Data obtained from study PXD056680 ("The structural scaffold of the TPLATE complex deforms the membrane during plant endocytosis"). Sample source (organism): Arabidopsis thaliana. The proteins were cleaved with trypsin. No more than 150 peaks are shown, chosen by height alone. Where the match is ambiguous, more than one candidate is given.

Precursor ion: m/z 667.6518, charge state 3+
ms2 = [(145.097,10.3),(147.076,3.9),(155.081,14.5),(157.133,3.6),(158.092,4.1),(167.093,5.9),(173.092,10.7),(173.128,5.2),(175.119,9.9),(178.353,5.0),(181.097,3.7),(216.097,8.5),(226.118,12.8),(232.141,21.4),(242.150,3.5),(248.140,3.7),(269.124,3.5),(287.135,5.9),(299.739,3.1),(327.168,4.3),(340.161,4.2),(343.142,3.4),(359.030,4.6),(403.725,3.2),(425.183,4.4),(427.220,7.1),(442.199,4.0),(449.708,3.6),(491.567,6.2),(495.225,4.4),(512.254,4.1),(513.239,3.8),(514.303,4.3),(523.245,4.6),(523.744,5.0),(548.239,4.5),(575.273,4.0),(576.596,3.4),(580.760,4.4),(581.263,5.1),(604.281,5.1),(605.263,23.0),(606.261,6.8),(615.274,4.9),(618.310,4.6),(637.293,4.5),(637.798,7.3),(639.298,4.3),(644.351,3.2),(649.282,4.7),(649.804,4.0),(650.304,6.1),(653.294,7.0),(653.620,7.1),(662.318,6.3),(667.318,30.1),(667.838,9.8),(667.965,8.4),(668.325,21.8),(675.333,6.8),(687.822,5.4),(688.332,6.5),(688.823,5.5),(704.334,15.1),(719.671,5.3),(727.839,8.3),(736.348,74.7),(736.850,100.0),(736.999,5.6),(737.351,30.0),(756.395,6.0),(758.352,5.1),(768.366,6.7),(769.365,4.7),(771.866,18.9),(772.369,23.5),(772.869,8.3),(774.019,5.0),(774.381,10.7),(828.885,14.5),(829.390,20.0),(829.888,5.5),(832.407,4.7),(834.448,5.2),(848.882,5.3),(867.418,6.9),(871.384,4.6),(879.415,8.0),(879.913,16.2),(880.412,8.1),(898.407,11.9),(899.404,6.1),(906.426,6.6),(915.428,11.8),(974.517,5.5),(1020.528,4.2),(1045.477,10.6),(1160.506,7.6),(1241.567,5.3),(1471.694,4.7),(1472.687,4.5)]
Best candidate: ATATNAPTLDFH[+57.0215]VGSNDGR
Probability correct: 0.90
Mods: carbamidomethylation on H12 | Molecular formula: C83H129N27O31 | Share of listed intensity explained: 65% | Bonds covered: 15 of 18 | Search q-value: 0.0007 | Precursor neutral mass: 1999.934 Da | Order taken from the database: A1-T2, S15-D17
What each peak is:
y13^2+ iso1 736.850
y13^2+ 736.348
y13^2+ iso2 737.351
y14^2+ iso1 772.369
y6 605.263
y2 232.141
y15^2+ iso1 829.390
y14^2+ 771.866
y16^2+ iso1 879.913
y7 704.334
y15^2+ 828.885
b2-H2O 155.081
b3-H2O 226.118
y8 898.407
b2 173.092
y9 1045.477
a2 145.097
y1 175.119
internal TN 216.097
y14^2+ iso2 772.869
y13-NH3^2+ 727.839
y16^2+ iso2 880.412
y16^2+ 879.415
y10 1160.506
internal PTLD 427.220
y6 iso1 606.261
internal PTLDFH[+57.0215] 768.366
y17-NH3^2+ 906.426
y8 iso1 899.404
internal ATN 287.135
y15^2+ iso2 829.888
y12^2+ 687.822
y10^2+ iso1 581.263
y9^2+ iso1 523.744
y13 1471.694
internal PTLDFH[+57.0215] iso1 769.365
y9^2+ 523.245
y11^2+ 637.293
y5 548.239
y13 iso1 1472.687
y10^2+ 580.760
b4-H2O 327.168
b6-H2O 512.254
y1-NH3 158.092
b5-NH3 442.199
y8^2+ 449.708
internal ATN-H2O 269.124